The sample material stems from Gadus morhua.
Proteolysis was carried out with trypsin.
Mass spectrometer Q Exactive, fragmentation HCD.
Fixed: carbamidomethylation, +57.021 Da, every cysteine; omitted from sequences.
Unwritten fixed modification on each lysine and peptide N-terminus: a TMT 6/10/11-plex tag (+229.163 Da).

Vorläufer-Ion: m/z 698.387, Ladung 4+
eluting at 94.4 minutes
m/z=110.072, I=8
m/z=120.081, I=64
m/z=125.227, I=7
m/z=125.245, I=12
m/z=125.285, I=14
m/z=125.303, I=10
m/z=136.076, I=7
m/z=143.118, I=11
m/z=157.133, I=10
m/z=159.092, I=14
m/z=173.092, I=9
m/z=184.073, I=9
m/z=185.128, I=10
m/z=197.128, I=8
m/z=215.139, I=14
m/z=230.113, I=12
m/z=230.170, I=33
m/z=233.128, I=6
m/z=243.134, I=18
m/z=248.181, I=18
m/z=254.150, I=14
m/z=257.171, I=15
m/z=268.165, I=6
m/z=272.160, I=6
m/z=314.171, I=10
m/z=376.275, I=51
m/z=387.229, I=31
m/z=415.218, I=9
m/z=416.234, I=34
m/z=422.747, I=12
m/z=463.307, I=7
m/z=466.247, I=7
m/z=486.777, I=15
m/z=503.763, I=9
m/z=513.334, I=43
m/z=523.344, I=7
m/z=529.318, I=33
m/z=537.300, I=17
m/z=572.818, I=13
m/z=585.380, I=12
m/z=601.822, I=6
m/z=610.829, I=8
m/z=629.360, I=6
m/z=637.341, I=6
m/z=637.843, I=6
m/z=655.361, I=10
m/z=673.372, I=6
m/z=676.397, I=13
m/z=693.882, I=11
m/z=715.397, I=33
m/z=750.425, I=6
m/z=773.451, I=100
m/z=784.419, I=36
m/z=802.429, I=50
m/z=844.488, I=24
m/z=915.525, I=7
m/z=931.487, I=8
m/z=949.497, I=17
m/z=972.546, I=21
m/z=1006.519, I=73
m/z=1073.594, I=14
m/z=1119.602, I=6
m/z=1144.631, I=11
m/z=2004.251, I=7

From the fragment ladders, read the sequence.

Taking the precursor at m/z 698.387 with its charge of 4+, we get a neutral mass of 2789.519 Da.

In the y series, reading runs from the C-terminus and begins at water plus a proton (19.018):
y1 376.275: +357.257 = K(+229.16)
y2 513.334: +137.059 = H
y3 676.397: +163.063 = Y
y4 773.451: +97.054 = P
y5 844.488: +71.037 = A
y6 915.525: +71.037 = A
y7 972.546: +57.021 = G
y8 1073.594: +101.048 = T
y9 1144.631: +71.037 = A
Last y ion to whole peptide (MH+): 1645.90 = an open gap

In the b series, reading runs from the N-terminus and begins at a proton (1.007):
b 416.234: +415.227 = possibly W, or A + D, or E + G, after taking off the terminal +229.16
b 529.318: +113.084 = L/I
b 715.397: +186.079 = W
b 802.429: +87.032 = S
b 949.497: +147.068 = F
b 1006.519: +57.022 = G
b 1119.602: +113.083 = L/I

Between the cleavages of b 1119.602 and y 1144.631, by the precursor mass: 527.30 = an open gap

Partial sequence: [415.227 Da]LWSFGL[527.30 Da]ATGAAPYHK. L stands for leucine or isoleucine, which have the same mass.

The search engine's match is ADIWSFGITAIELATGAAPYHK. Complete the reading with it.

The gap of 415.227 is [+229.1629]-AD, calculated 415.227.
The gap of 527.30 is TAIEL, calculated 527.296.
The whole peptide comes to 2789.516 Da, against 2789.519 measured.

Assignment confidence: very strong, 99%
Annotated peaks: 110.07 is imm H, 120.08 is imm F, 136.08 is imm Y, 157.13 is internal AI-CO, 159.09 is imm W, 173.09 is internal TA, 185.13 is internal AI, 197.13 is internal IT-H2O, 215.14 is internal IT, 230.11 is internal ATG, 230.17 is intact tag, 243.13 is internal IE, 254.15 is internal GIT-H2O, 257.17 is y2^2, 272.16 is internal GIT, 314.17 is internal AIE, 376.28 is y1, 387.23 is y4^2, 415.22 is internal TAIE, 416.23 is b2, 422.75 is y5^2, 486.78 is y7^2, 513.33 is y2, 529.32 is b3, 537.30 is y8^2, 572.82 is y9^2, 629.36 is y10^2, 676.40 is y3, 693.88 is y11^2, 715.40 is b4, 750.43 is y12^2, 773.45 is y4, 784.42 is b5-H2O, 802.43 is b5, 844.49 is y5, 915.53 is y6, 931.49 is b6-H2O, 949.50 is b6, 972.55 is y7, 1006.52 is b7, 1073.59 is y8, 1119.60 is b8, 1144.63 is y9